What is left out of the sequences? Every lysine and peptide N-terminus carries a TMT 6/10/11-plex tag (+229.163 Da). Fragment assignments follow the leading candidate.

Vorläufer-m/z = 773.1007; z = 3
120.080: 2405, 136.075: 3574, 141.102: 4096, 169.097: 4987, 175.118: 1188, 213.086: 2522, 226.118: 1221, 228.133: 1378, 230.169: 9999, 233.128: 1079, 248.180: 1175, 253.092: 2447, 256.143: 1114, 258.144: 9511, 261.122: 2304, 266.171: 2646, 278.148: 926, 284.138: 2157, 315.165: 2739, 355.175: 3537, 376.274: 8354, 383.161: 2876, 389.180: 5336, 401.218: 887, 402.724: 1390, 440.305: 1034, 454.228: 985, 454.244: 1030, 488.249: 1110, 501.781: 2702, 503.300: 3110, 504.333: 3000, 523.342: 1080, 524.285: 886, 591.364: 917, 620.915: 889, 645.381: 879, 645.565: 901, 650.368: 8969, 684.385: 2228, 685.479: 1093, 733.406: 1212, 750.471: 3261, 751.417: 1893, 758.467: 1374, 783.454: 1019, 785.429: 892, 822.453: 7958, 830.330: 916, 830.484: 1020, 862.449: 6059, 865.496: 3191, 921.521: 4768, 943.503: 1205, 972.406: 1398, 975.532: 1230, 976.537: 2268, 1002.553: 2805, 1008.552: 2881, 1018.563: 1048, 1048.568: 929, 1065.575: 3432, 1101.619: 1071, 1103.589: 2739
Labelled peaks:
| m/z | ion |
|---|---|
| 120.080 | Imm-F |
| 230.169 | intact tag |
| 376.274 | y1 |
| 454.228 | int. PDLQ |
| 501.781 | y6++ |
| 503.300 | b3 |
| 504.333 | y2 |
| 650.368 | b4 |
| 750.471 | y4 |
| 862.449 | b6 |
| 865.496 | y5 |
| 975.532 | b7 |
| 1002.553 | y6 |
| 1101.619 | y7 |
| 1103.589 | b8 |
Assignment: SSVFPDLQLVHDFVQK (0.99)
Monoisotopic mass: 2316.2884 Da
Error: -3.5 ppm
Share of listed intensity explained: 36%
Backbone bonds with an ion: 11 of 15
Source protein: Uncharacterized protein, isoform C (mdcds_8484, M9PCP3)
Residues: 71-86
Measured neutral mass: 2316.280 Da
Residues whose order the peaks leave open: S1-V3, P5-D6, F13-V14

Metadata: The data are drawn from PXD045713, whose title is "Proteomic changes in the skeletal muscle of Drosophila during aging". Sample from Drosophila melanogaster. Protein cleavage by trypsin. Instrument and fragmentation method: Orbitrap Fusion, HCD.